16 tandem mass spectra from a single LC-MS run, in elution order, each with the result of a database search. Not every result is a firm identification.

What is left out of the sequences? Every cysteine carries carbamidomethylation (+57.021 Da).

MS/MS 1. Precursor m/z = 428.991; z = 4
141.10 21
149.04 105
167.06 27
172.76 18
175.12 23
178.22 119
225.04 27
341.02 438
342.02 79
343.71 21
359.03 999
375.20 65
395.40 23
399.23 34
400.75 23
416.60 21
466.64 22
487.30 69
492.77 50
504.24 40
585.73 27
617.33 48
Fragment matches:
mz,ion
175.12,y1+
375.20,y3+
399.23,b3+
504.24,y4+
617.33,y5+
Putative peptide: RLEAK(gg)QQKLEAER
Certainty: low, 55%
Lower-ranked matches: RLEAKQQK(gg)LEAER - very low, 35%
The site of the modification is ambiguous.

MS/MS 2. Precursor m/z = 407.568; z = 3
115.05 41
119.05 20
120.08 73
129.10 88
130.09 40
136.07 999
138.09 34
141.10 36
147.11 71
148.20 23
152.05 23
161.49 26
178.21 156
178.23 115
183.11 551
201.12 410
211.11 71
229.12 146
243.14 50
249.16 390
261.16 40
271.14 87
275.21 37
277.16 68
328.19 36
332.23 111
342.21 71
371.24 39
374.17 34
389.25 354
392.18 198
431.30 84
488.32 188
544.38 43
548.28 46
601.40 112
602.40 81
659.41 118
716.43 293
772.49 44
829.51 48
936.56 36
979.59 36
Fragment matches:
mz,ion
129.10,y1-H2O+
130.09,y1-NH3+
136.07,immonium Y
147.11,y1+
201.12,a2+
211.11,b2-H2O+
229.12,b2+
249.16,YL-CO internal
277.16,YL internal
328.19,DLV internal
342.21,VK(gg) internal
371.24,y2-H2O+
374.17,b3-H2O+
389.25,y2+
392.18,b3+
488.32,y3+
601.40,y4+
716.43,y5+
829.51,y6+
Putative peptide: EVYLDLVK(gg)K
Certainty: high, 99%
Intensity explained: 66%

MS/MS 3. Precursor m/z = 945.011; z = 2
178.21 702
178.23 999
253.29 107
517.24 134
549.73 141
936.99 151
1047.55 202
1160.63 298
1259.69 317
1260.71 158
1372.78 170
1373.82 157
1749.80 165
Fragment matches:
mz,ion
517.24,b6+
1047.55,y8+
1160.63,y9+
1259.69,y10+
1372.78,y11+
Putative peptide: GGSPFAIVITQQHQIHR
Certainty: fairly high, 90%
Intensity explained: 30%

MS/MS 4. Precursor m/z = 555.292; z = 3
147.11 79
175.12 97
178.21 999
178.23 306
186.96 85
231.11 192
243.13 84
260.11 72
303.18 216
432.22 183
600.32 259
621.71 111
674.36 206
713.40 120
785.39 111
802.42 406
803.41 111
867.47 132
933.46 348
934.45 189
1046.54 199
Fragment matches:
mz,ion
175.12,y1+
260.11,MQ internal
303.18,y2+
432.22,y3+
600.32,b5-H2O+
674.36,y4+
713.40,b6-H2O+
785.39,y5-NH3+
802.42,y5+
933.46,y6+
1046.54,y7+
Putative peptide: QFLTQLMQK(gg)EQR
Certainty: high, 99%
Intensity explained: 49%

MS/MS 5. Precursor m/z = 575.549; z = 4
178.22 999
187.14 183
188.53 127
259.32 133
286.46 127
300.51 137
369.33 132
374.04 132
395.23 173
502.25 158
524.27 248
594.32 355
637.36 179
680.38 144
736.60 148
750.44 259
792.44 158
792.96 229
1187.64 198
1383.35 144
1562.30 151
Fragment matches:
mz,ion
395.23,y3+
524.27,y4+
637.36,y5+
750.44,y6+
Putative peptide: MPNQHACK(gg)LGANILLETFK
Certainty: low, 60%

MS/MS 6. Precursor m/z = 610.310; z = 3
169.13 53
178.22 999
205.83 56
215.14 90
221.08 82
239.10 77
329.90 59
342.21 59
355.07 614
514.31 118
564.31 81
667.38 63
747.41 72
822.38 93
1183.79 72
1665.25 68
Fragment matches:
mz,ion
564.31,y4+
747.41,b5+
822.38,y6+
Putative peptide: IK(gg)DYLLM(ox)EEEFIR
Certainty: fairly high, 90%
Intensity explained: 9%

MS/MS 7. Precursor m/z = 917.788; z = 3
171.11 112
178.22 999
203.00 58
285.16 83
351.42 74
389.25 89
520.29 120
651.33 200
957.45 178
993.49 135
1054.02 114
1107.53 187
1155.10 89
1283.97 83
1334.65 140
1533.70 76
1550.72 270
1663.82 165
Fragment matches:
mz,ion
171.11,b2+
285.16,b3+
389.25,y2+
520.29,y3+
651.33,y4+
957.45,b10-H2O+
993.49,y7+
1054.02,y18++
1107.53,y8+
1334.65,y10+
1533.70,y12-NH3+
1550.72,y12+
1663.82,y13+
Putative peptide: VANCSLGTATIISENLNNEVMMK(gg)K
Certainty: fairly high, 90%
Intensity explained: 59%

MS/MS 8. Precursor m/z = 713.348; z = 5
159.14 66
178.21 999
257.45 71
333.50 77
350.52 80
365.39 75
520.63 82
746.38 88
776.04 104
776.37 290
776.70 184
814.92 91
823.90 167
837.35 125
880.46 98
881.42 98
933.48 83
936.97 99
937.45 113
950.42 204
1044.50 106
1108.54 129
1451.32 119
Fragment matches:
mz,ion
814.92,y12++
837.35,b7+
936.97,y14++
937.45,y7-NH3+
950.42,b8+
1108.54,y17++
Putative peptide: SDYDREALLGVQEDVDEYVK(gg)LGHEEQQKR
Certainty: very low, 30%
Lower-ranked matches: SDYDREALLGVQEDVDEYVKLGHEEQQK(gg)R - very low, 30%
The site of the modification is ambiguous.

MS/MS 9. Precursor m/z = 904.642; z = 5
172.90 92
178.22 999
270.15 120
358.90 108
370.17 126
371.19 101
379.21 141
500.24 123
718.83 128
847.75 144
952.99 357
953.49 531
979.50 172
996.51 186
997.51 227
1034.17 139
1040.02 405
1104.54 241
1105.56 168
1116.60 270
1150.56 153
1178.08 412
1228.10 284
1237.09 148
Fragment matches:
mz,ion
270.15,b3-H2O+
370.17,PSNA internal
371.19,b4-H2O+
500.24,b5-H2O+
952.99,y16++
953.49,y16++ 13C
979.50,y26+++
996.51,y17++
1040.02,y18++
1104.54,y19++
1178.08,y20++
Putative peptide: SSLTEPTAEVYNQYPSNALVFESSPFNTGSAHVK(gg)HLPETR
Certainty: low, 60%

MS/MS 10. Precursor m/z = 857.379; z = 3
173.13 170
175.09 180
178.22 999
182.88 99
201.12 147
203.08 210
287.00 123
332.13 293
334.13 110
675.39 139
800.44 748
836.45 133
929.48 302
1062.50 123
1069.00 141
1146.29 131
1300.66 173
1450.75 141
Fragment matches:
mz,ion
175.09,a2+
203.08,b2+
332.13,b3+
800.44,y5+
929.48,y6+
1300.66,y9+
Putative peptide: MAELFMECEEEELEPWQK(gg)K
Certainty: fairly high, 85%
Intensity explained: 44%

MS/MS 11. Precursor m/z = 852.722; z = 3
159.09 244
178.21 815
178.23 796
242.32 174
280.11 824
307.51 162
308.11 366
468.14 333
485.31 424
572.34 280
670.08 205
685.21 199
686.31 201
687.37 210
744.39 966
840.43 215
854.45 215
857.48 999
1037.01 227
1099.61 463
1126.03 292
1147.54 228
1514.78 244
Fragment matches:
mz,ion
159.09,immonium W
280.11,a2+
308.11,b2+
468.14,b3+
485.31,y4+
572.34,y5+
687.37,y6+
744.39,y7+
857.48,y8+
1099.61,y9+
1514.78,y12+
Putative peptide: CFCCGLMLDNWK(gg)LGDSPIQK
Certainty: fairly high, 90%
Intensity explained: 59%

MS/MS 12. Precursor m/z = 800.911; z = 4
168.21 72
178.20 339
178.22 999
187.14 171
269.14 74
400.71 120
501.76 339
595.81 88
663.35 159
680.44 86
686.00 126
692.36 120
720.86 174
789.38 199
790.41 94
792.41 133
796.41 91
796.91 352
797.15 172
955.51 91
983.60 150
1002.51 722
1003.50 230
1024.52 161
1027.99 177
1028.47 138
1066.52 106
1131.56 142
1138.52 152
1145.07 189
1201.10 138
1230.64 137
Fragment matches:
mz,ion
400.71,y6++
663.35,y5+
680.44,b6+
692.36,y11++
720.86,y12++
789.38,y13++
796.41,precursor-H2O++++
983.60,b9+
1024.52,y8-H2O+
1027.99,y17++
1201.10,b21++
Putative peptide: IIRPLSVFGYTDNFHGGHFEIHFNQVR
Certainty: fairly high, 90%
Intensity explained: 24%

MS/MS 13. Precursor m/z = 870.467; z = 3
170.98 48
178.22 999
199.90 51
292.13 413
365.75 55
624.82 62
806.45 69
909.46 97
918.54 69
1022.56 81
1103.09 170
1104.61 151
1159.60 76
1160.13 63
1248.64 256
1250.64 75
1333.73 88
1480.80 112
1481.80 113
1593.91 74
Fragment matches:
mz,ion
292.13,b2+
918.54,y7+
1103.09,y19++
1333.73,y11+
1480.80,y12+
1481.80,y12+ 13C
Putative peptide: YQIPLSADQLFTQSVLDK(gg)SLTK
Certainty: fairly high, 85%
Lower-ranked matches: YQIPLSADQLFTQSVLDKSLTK(gg) - very low, 5%
The site of the modification is ambiguous.
Intensity explained: 31%

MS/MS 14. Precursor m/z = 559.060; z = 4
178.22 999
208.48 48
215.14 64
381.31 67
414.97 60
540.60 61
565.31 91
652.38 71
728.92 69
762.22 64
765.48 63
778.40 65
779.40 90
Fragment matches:
mz,ion
652.38,y5+
765.48,y6+
778.40,b7+
Putative peptide: KQSFVGMLTITDFINILHR
Certainty: low, 60%

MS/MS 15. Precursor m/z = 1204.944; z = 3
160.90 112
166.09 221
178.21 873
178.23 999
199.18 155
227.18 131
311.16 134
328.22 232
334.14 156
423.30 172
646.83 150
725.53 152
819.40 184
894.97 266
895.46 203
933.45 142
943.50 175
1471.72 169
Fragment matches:
mz,ion
166.09,y1+
199.18,a2+
227.18,b2+
328.22,b3+
334.14,y3-H2O+
423.30,b4-H2O+
943.50,b9+
Putative peptide: IITITGTQDQIQNAQYLLQNSVK(gg)QYADVEGF
Certainty: low, 60%

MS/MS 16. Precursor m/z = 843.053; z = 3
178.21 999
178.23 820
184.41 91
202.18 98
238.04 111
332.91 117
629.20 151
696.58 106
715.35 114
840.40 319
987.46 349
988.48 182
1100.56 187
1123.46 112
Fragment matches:
mz,ion
840.40,y7+
987.46,y8+
1100.56,y9+
Putative peptide: MGFVM(ox)GCAVGMAAGALFGTFSCLR
Certainty: very low, 20%
Lower-ranked matches: MGFVMGCAVGM(ox)AAGALFGTFSCLR - very low, 20%; M(ox)GFVMGCAVGMAAGALFGTFSCLR - very low, 20%
The site of the modification is ambiguous.

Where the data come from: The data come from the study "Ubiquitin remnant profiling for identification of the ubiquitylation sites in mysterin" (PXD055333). Species of origin: Homo sapiens. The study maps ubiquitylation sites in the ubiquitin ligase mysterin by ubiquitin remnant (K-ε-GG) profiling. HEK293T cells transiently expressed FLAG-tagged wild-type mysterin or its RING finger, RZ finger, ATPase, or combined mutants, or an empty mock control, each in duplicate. Proteins were subjected to digestion with trypsin. Instrument: Orbitrap Fusion Lumos (fragmentation by HCD).